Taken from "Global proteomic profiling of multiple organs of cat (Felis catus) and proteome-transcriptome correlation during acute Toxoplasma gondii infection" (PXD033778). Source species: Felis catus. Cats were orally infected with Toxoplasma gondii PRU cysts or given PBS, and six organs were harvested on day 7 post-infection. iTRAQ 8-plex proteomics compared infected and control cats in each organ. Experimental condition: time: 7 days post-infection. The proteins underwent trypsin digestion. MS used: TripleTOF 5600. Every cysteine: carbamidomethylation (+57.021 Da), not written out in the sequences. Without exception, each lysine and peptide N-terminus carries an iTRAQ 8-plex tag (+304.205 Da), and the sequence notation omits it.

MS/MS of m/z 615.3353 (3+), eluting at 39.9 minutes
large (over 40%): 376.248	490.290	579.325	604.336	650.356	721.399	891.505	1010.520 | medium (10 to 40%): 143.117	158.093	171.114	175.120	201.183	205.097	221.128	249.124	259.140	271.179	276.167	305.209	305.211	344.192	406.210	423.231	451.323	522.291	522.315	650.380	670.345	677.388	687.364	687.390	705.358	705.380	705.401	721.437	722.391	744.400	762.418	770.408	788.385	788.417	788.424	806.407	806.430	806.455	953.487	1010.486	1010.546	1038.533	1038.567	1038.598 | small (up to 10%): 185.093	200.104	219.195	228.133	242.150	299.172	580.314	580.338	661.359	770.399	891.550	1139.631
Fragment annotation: y1 (175.120); y2 (276.167); y3 (423.231); y5 (579.325); y6 (650.356); y7 (721.399); y9 (891.505); y10 (1038.567); y11 (1139.631); b1 (376.248); b2 (490.290); b3 (604.336); b4 (705.380); b5 (806.430); b6 (953.487); b7 (1010.520); y1-NH3 (158.093); y2-NH3 (259.140); y3-NH3 (406.210); b4-H2O (687.364); b5-H2O (788.424); a4 (677.388); internal GL-CO (143.117); internal GL (171.114); internal AAG (200.104); internal FG (205.097); internal TF-CO (221.128); internal AGV (228.133); internal GLA (242.150); internal TF (249.124); internal AAGV (299.172); cleaved tag (305.211)
Top hit: ANNTTFGLAAGVFTR 99%
Modifications: only the fixed ones | Monoisotopic mass: 1842.9895 Da | Precursor mass error: -2.9 ppm | Protein: Aldehyde dehydrogenase domain-containing protein (ALDH9A1, A0ABI7W1L9) | Protein positions: 391-405 | Measured neutral mass: 1842.984 Da | Residues whose order the peaks leave open: G11-V12